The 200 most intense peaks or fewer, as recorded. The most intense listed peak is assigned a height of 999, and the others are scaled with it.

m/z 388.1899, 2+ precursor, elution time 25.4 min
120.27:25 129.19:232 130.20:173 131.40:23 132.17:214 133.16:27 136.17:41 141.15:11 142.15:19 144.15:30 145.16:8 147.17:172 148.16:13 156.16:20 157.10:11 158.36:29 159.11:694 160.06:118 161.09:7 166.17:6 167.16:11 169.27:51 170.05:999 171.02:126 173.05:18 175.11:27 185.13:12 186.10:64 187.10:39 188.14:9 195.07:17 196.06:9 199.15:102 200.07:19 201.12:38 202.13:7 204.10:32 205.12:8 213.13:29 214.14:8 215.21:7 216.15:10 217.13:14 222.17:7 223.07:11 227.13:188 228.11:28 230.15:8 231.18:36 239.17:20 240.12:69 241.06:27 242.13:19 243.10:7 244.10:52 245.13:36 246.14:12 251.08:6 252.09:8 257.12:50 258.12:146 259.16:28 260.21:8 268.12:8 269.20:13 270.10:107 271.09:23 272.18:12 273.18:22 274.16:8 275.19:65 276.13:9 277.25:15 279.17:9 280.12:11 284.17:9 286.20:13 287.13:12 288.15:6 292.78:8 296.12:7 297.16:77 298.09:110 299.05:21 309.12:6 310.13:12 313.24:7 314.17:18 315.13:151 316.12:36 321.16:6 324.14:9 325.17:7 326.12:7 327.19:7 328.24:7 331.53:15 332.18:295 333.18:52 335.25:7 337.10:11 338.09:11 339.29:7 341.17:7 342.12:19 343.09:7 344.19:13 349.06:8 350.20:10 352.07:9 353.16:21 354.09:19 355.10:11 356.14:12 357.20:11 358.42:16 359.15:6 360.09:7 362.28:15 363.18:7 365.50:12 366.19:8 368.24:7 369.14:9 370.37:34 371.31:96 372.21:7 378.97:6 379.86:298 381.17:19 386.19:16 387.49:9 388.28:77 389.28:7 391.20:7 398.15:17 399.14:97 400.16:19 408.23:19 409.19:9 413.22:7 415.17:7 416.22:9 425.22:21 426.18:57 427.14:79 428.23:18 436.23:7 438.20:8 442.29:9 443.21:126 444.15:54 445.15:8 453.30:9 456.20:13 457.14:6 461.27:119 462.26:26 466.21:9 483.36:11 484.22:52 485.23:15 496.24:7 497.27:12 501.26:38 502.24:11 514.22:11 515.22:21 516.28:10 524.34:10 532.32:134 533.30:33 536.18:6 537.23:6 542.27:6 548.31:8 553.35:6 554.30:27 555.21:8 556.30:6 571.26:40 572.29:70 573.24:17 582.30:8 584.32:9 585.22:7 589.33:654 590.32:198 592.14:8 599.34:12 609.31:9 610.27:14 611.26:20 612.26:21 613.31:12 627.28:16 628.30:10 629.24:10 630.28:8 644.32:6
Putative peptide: EQWAGGK
Estimated confidence: high
Mods: none | Chemical formula: C34H50N10O11 | Backbone bonds with an ion: 5 of 6 | From protein: Steroid receptor RNA activator 1 (Sra1, Q80VJ2) | Precursor neutral mass: 774.365 Da
Interpreted peaks:
mz,ion
129.19,y1-H2O
147.17,y1
159.11,imm. W
204.10,y2
240.12,b2-H2O
258.12,b2
332.18,y4
426.18,b3-H2O
427.14,b3-NH3
428.23,b3-NH3 isotope
501.26,y5-NH3
502.24,y5-NH3 isotope
515.22,b4
554.30,b5-H2O
555.21,b5-H2O isotope
572.29,b5
573.24,b5 isotope
612.26,b6-NH3

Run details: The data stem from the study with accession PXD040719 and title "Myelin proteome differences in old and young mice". The sample material stems from Mus musculus. The protease used was trypsin. Instrument = Orbitrap Fusion Lumos; fragmentation = HCD. The fragment scans are low resolution (about ±0.5 m/z).